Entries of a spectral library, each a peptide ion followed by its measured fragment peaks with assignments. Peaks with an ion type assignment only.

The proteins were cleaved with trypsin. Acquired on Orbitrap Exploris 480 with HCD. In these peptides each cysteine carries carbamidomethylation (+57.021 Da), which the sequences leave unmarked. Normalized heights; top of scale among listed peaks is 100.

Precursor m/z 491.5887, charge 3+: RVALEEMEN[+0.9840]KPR
175.120	14	y1
233.097	6	int EM-CO
255.147	6	y2-NH3
258.152	10	y4 2+
261.092	4	int EM
272.173	38	y2
313.668	11	y5-H2O 2+
322.675	5	y5 2+
327.216	16	b3
388.196	4	y6 2+
400.269	74	y3
412.306	11	a4
440.301	44	b4
485.588	6	precursor-H2O 3+
515.297	62	y4
541.350	11	a5
569.345	62	b5
626.331	10	y5-H2O
644.341	42	y5
670.394	23	a6
680.378	5	b6-H2O
698.388	100	b6
775.383	18	y6
801.432	8	a7
829.430	18	b7
904.421	5	y7
958.471	5	b8
Confidence: firm, 99%

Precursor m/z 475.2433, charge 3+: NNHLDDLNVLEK
129.103	37	y1-H2O
130.087	31	y1-NH3
147.114	57	y1
186.125	27	int NV-CO
201.125	10	int LD-CO
214.120	22	int NV
215.140	21	int LE-CO
228.136	9	int LN
229.120	11	int LD
243.137	13	int LE
252.111	11	int NH
258.146	52	y2-H2O
276.157	65	y2
327.205	15	int LNV
343.162	10	int DLN
349.127	15	b3-NH3
365.197	9	int NHL
366.153	40	b3
389.241	73	y3
479.241	19	b4
481.208	25	int HLDD
488.313	42	y4
577.237	19	b5-NH3
585.330	37	y5-NH3
594.266	21	b5
602.355	60	y5
692.267	37	b6-NH3
709.294	100	b6
794.383	11	a7
822.382	24	b7
919.396	13	b8-NH3
936.425	10	b8
Confidence: firm, 99%